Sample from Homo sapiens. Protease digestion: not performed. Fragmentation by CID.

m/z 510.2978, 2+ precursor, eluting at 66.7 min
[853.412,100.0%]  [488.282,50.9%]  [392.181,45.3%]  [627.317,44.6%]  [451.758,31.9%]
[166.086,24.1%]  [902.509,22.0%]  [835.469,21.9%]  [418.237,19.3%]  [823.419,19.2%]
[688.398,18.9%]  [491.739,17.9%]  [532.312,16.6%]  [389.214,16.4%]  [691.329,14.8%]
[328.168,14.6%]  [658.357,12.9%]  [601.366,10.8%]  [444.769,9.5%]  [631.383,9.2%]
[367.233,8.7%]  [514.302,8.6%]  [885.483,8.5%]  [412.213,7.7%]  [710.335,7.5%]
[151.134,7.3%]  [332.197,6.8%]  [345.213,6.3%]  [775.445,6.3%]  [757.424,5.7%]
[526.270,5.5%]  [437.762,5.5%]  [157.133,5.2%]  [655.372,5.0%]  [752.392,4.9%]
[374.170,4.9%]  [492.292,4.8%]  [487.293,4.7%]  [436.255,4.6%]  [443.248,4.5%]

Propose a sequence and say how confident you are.
ALFSLVDRV
How sure: high
Alternative assignments: n/a

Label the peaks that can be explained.
389.214 -> y(3); 488.282 -> y(4); 601.366 -> y(5); 688.398 -> y(6); 835.469 -> y(7); 418.237 -> y(7)++; 332.197 -> b(3); 532.312 -> b(5); 631.383 -> b(6); 902.509 -> b(8); 451.758 -> b(8)++; 514.302 -> b(5)-H2O; 885.483 -> b(8)-NH3; 443.248 -> b(8)-NH3++; 157.133 -> a(2)
Looks chimeric with: MPVPTTPEF [z=2] - 166.086 -> y(1); 328.168 -> b(3); 392.181 -> y(3); 526.270 -> b(5); 627.317 -> b(6); 691.329 -> y(6); 853.412 -> b(8)